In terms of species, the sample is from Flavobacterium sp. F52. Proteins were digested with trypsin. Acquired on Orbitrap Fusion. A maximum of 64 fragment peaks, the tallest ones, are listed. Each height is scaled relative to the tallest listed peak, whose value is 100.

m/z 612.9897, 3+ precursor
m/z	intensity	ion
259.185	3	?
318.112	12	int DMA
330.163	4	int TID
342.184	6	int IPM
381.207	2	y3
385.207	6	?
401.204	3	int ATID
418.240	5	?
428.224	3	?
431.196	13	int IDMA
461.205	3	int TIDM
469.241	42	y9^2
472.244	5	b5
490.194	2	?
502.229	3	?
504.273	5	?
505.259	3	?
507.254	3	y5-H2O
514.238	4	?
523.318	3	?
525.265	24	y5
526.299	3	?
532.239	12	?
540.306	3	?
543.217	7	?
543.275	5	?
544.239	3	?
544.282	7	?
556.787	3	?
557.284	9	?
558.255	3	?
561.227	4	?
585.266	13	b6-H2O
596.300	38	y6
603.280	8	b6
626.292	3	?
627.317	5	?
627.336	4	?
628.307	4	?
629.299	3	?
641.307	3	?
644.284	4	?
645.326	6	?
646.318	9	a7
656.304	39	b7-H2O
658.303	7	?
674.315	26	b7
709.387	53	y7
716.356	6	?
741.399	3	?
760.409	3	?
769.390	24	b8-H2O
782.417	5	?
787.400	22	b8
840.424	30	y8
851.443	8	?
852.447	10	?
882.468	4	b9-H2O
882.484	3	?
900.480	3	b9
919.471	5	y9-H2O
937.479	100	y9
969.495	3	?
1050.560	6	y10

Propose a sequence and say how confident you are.
1) AATIDMAIIPMLAGSSFK [99%]

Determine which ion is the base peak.
You are looking at y9 at m/z 937.479, which corresponds to the last 9 residues (PMLAGSSFK), charge 1+.

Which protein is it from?
Elongation factor G (fusA, A0ABY0LZK5, Flavobacterium anhuiense), residues 259 to 276.

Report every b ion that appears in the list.
b5, b6, b7, b8 and b9.